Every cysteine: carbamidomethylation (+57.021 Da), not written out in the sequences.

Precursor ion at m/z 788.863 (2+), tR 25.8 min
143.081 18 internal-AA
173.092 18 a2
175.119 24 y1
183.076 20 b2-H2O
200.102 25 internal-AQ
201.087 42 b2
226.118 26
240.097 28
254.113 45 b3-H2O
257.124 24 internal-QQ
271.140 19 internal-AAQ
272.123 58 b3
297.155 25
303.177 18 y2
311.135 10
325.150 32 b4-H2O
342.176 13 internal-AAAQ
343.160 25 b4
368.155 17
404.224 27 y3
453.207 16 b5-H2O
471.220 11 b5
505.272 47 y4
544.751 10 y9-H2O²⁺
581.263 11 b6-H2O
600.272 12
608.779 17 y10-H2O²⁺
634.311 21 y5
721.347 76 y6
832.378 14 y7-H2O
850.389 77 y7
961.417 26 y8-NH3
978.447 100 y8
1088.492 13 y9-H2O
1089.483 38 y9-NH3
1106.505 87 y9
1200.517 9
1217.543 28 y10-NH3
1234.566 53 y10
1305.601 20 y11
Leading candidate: EAAAQQQESETTQR [0.99]
Modifications: none
Explained intensity: 89%
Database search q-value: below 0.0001
Stretches of unproven order: E1-A2

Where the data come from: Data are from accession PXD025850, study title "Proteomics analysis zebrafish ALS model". The sample derives from Danio rerio. Sample details: material: whole larvae; time: 6 days post fertilization. Proteins were subjected to digestion with trypsin. Tandem mass spectra were obtained on Q Exactive.